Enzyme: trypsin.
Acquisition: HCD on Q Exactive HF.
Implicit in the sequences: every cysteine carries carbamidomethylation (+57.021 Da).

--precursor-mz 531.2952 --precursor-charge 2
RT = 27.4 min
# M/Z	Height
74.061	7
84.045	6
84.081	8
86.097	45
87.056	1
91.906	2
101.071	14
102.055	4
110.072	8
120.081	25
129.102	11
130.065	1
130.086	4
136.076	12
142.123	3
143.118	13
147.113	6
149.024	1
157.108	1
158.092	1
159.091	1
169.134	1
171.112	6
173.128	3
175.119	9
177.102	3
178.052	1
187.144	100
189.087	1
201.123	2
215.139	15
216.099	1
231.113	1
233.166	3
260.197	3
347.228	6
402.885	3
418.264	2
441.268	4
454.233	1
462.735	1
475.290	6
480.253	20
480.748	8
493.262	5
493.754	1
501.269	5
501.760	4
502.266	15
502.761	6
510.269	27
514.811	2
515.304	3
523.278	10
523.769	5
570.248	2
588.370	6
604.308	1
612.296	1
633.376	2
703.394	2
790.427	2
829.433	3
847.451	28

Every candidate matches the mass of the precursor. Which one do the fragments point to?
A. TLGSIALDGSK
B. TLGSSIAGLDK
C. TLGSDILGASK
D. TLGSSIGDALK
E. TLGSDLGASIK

Option E. The b and y ion matches total 5 for A, 5 for B, 7 for C, 6 for D and 10 for E.

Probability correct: 0.99
What each peak is:
74.061	a1
84.081	immonium K-17
86.097	immonium L/I
129.102	y1-18
130.086	y1-17
143.118	internal LG-28
147.113	y1
171.112	internal LG
173.128	internal SI-28
187.144	a2
201.123	internal SI
215.139	b2
216.099	internal GAS
260.197	y2
347.228	y3
418.264	y4
475.290	y5
588.370	y6
703.394	y7
790.427	y8
829.433	y9-18
847.451	y9